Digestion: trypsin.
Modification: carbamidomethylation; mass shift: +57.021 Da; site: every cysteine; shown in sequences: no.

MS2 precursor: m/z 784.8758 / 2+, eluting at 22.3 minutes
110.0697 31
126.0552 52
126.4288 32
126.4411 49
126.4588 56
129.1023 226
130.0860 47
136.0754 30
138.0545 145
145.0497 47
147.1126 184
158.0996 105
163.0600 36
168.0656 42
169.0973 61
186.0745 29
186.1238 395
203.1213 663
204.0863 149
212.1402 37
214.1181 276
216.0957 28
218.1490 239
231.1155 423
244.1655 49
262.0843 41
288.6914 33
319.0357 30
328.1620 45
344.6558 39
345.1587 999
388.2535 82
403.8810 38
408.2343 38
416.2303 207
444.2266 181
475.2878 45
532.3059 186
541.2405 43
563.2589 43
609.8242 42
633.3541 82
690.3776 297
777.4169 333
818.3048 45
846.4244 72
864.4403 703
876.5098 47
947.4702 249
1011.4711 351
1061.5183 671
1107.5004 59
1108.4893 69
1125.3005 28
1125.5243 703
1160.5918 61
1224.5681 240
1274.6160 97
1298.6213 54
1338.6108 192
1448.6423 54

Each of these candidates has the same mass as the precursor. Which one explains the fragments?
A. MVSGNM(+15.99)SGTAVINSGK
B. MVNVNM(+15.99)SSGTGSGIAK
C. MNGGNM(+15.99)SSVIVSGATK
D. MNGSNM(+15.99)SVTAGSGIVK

Answer: B, MVNVNM(+15.99)SSGTGSGIAK.

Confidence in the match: very strong, 99%
Ions assigned: {"b3": 345.1587, "y10": 864.4403, "y12": 1125.5243, "y12-CH4SO": 1061.5183, "a2": 203.1213, "b2": 231.1155, "VN-CO internal": 186.1238, "y11": 1011.4711, "y9": 777.4169, "y8": 690.3776, "VN internal": 214.1181, "y11-CH4SO": 947.4702, "y13": 1224.5681, "y2": 218.1490, "y1-H2O": 129.1023, "a4": 416.2303, "y14": 1338.6108, "y6": 532.3059, "y1": 147.1126, "b4": 444.2266, "y4": 388.2535, "y7": 633.3541, "y10-H2O": 846.4244, "y12-NH3": 1108.4893, "y13-CH4SO": 1160.5918, "y12-H2O": 1107.5004, "y1-NH3": 130.0860, "y5": 475.2878, "NVN internal": 328.1620, "y12^2+": 563.2589, "b5-NH3": 541.2405, "NM(+15.99) internal": 262.0843, "GTG internal": 216.0957}